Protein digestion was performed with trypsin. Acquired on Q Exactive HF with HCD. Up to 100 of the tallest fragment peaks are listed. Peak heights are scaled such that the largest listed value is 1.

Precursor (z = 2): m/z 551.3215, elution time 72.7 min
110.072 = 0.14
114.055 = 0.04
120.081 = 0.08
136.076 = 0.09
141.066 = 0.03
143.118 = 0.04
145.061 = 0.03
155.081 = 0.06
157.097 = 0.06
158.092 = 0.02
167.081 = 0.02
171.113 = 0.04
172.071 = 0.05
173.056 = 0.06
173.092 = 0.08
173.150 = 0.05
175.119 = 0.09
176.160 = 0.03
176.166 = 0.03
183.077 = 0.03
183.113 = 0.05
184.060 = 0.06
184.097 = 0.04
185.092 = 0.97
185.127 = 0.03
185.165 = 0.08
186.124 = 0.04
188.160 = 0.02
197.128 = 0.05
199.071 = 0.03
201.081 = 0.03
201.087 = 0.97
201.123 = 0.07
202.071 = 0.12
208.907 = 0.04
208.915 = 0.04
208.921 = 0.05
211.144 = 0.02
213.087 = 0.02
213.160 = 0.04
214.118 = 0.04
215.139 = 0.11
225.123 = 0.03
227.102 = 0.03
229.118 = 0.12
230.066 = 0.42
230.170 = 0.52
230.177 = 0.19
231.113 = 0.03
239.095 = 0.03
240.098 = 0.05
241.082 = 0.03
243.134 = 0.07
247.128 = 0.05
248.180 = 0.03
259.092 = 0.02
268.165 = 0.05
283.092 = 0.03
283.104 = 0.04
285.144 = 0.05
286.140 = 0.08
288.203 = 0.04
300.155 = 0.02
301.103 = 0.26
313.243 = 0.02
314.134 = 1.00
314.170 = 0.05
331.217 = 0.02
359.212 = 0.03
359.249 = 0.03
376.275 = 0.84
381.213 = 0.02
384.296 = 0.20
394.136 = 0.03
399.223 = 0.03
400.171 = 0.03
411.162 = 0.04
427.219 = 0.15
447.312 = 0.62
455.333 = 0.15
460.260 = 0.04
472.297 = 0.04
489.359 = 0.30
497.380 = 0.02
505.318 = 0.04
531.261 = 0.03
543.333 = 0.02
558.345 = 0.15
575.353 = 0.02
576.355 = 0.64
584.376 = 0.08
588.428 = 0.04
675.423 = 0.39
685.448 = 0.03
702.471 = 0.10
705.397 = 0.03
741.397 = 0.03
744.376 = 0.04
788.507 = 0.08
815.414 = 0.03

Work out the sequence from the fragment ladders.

Precursor record: m/z 551.3215 | charge 2+ | neutral mass 1100.628 Da.

With water plus a proton (19.018) as the starting point, the y ladder from the C-terminus reads:
y1 376.275: +357.257 = K(+229.16)
y2 447.312: +71.037 = A
y3 576.355: +129.043 = E
y4 675.423: +99.068 = V
y5 788.507: +113.084 = L/I
Difference between MH+ and the last y ion: 313.13 = an unassigned stretch

From a start of one proton (1.007), the b ions read from the N-terminal end:
b1 114.055: +113.048 = A with the terminal +42.01
b2 185.092: +71.037 = A
b3 314.134: +129.042 = E
b4 427.219: +113.085 = L/I

This spectrum was matched to (ac)-AAELVEAK(tmt), which has a computed mass of 1100.628 Da. Note that the steps do not separate L from I.

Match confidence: high
Annotation: 314.134 b3, 185.092 b2, 201.087 internal-AE, 376.275 y1, 576.355 y3, 447.312 y2, 230.170 intact tag, 675.423 y4, 558.345 y3-H2O, 427.219 b4, 229.118 internal-VE, 215.139 internal-EL-CO, 788.507 y5, 286.140 a3, 173.092 internal-AE-CO, 185.165 internal-LV-CO, 243.134 internal-EL, 201.123 internal-VE-CO, 157.097 a2, 314.170 internal-AEL, 114.055 b1, 213.160 internal-LV, 399.223 a4, 183.077 internal-AE-H2O, 359.249 y1-NH3, 225.123 internal-EL-H2O, 300.155 internal-VEA, 167.081 b2-H2O